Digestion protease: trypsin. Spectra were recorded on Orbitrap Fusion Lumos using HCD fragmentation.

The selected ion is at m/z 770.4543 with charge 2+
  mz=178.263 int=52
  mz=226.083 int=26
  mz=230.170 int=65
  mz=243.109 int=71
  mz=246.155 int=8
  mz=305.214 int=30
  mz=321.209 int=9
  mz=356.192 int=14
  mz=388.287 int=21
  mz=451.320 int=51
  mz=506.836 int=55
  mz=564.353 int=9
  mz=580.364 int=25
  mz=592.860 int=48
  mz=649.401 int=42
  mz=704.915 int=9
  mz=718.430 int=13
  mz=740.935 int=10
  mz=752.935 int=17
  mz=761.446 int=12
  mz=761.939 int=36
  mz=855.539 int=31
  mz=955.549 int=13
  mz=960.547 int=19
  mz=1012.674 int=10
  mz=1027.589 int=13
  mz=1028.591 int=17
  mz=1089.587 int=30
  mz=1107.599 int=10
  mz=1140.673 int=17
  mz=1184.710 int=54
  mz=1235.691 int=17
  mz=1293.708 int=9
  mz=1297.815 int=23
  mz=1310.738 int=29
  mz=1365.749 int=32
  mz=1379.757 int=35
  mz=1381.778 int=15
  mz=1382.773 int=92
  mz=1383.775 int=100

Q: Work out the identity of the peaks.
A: 451.320 (y1 +K[+304.2071]); 580.364 (y2 +E); 1012.674 (y3 +K[+304.2071]); 564.353 (y4(2+) +D); 1184.710 (y5 +G); 592.860 (y5(2+)); 1297.815 (y6 +I); 649.401 (y6(2+)); 243.109 (b2 +NQ); 356.192 (b3 +I); 960.547 (b6 +GDK[+304.2071]); 1089.587 (b7 +E); 704.915 (y7-NH3(2+)); 226.083 (b2-NH3); 761.446 (prec-H2O(2+)); 761.939 (prec-NH3(2+)); 305.214 (tag ion)

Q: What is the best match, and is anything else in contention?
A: NQIGDK[+304.2071]EK[+304.2071], probability 0.99

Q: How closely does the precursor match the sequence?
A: Calculation gives m/z 770.4530, hence an error of +1.7 ppm.